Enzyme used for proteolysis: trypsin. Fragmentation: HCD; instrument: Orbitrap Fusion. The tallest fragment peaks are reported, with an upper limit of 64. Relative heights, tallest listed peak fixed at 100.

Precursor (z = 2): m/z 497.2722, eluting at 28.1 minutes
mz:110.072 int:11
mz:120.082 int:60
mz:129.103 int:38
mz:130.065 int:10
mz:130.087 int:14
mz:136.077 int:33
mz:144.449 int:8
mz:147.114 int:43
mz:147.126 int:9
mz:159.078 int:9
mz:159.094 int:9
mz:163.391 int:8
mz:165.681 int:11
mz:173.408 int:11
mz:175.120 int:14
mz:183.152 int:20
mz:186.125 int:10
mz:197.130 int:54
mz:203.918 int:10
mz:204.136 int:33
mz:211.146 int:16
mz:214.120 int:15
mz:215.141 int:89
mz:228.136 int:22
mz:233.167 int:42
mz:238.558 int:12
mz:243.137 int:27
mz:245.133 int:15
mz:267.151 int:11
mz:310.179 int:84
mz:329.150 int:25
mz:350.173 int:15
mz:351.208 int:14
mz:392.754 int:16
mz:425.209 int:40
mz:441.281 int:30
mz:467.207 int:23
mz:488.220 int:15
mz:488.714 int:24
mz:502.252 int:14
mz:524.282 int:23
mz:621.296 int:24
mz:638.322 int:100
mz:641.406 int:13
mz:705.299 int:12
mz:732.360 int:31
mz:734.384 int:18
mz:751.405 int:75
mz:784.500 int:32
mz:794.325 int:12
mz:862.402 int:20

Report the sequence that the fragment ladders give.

Precursor m/z 497.2722 at 2+ works out to 992.530 Da neutral mass.

Start at 19.018 (water plus a proton) and follow the y series from the C-terminus:
y1 147.114: +128.096 = K
y2 310.179: +163.065 = Y
y3 425.209: +115.030 = D
y4 524.282: +99.073 = V
y5 638.322: +114.040 = N
y6 751.405: +113.083 = L/I
Taking the last y ion from MH+ leaves 242.13 = a gap, perhaps E + L/I, or K + N

So far the sequence reads [242.13 Da]LNVDYK, with masses in place of the unread parts. Read L as L or I.

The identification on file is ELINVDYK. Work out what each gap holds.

EL accounts for the 242.13 gap (calc. 242.127).
The whole peptide comes to 992.518 Da, against 992.530 measured.

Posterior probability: 0.99
Labelled peaks: 129.103 (y1-H2O+), 130.087 (y1-NH3+), 136.077 (imm Y), 147.114 (y1+), 186.125 (int. NV-CO), 214.120 (int. NV), 215.141 (a2+), 228.136 (int. IN), 243.137 (b2+), 310.179 (y2+), 329.150 (int. NVD), 425.209 (y3+), 524.282 (y4+), 621.296 (y5-NH3+), 638.322 (y5+), 734.384 (y6-NH3+), 751.405 (y6+)